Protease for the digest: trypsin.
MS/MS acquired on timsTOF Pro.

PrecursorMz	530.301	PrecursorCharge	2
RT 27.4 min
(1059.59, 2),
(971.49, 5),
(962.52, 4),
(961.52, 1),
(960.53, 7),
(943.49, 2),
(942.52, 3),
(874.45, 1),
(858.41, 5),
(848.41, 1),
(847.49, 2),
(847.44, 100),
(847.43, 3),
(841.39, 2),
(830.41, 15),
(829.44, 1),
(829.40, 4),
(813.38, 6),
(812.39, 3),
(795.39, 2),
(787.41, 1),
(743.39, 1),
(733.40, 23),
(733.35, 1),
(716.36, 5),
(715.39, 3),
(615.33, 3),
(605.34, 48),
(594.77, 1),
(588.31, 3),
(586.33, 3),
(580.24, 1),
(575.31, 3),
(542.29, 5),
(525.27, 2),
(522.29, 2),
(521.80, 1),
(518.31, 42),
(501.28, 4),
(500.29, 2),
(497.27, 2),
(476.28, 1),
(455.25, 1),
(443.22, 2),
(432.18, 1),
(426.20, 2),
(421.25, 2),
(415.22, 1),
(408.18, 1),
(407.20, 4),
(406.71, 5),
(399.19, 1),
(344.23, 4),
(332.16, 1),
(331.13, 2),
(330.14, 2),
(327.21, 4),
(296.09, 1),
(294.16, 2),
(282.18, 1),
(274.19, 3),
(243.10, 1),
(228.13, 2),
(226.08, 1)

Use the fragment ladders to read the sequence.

Precursor (2+) at m/z 530.301: neutral mass 1058.587 Da.

y series, read from the C-terminus, beginning at water plus a proton (19.018):
y2 274.19: +255.17 = possibly R + V (order not shown)
y3 421.25: +147.06 = F
y4 518.31: +97.06 = P
y5 605.34: +87.03 = S
y6 733.40: +128.06 = Q
y7 847.44: +114.04 = N
y8 960.53: +113.09 = L/I
Step from the final y ion to the whole peptide (MH+): 99.06 = V

b fragments, read from the N-terminus, starting with one proton (1.007):
b? 327.21: +326.20 = a gap, not read here
b? 542.29: +215.08 = possibly N + T, or Q + S (order not shown)

Reading, N- to C-terminus: VLNQSPF[255.17 Da] (unresolved stretches are given as masses). L = Leu or Ile.

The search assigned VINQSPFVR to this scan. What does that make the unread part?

VR accounts for the 255.17 gap (calc. 255.170).
Its calculated mass is 1058.587 Da, and the precursor gives 1058.587.

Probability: 0.99
Peak labels: 228.13 (internal IN); 274.19 (y2); 294.16 (y5-H2O²⁺); 327.21 (b3); 332.16 (internal SPF); 415.22 (y7-H2O²⁺); 421.25 (y3); 443.22 (internal INQS); 501.28 (y4-NH3); 518.31 (y4); 525.27 (b5-NH3); 542.29 (b5); 588.31 (y5-NH3); 605.34 (y5); 715.39 (y6-H2O); 716.36 (y6-NH3); 733.40 (y6); 829.44 (y7-H2O); 830.41 (y7-NH3); 847.44 (y7); 942.52 (y8-H2O); 943.49 (y8-NH3); 960.53 (y8); 1059.59 (precursor)